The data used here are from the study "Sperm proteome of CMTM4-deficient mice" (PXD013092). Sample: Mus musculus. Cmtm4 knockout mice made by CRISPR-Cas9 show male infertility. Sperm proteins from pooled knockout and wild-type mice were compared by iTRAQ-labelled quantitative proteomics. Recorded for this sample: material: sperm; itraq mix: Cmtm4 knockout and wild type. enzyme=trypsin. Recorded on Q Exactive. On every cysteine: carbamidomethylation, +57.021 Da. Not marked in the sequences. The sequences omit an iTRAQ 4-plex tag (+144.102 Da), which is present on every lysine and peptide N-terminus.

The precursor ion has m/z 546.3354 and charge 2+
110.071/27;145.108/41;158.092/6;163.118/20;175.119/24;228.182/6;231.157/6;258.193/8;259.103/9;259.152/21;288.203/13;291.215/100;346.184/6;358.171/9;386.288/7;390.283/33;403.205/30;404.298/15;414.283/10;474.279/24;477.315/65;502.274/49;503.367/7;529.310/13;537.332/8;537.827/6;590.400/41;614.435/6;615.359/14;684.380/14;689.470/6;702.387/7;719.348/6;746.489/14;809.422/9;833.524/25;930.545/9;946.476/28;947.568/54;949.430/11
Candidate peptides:
- NSGVISVK (0.99)
Modifications: only the fixed ones | Error: -2.5 ppm | Explained intensity: 63% | From protein: Copine-3 (Cpne3, Q8BT60) | Residues: 263-270 | Measured neutral mass: 1090.656 Da
Labelled peaks:
291.215: y1
390.283: y2
477.315: y3
590.400: y4
689.470: y5
746.489: y6
833.524: y7
259.152: b1
346.184: b2
403.205: b3
502.274: b4
615.359: b5
702.387: b6
684.380: b6-H2O
231.157: a1
474.279: a4
537.332: prec-H2O²⁺
537.827: prec-NH3²⁺
145.108: cleaved tag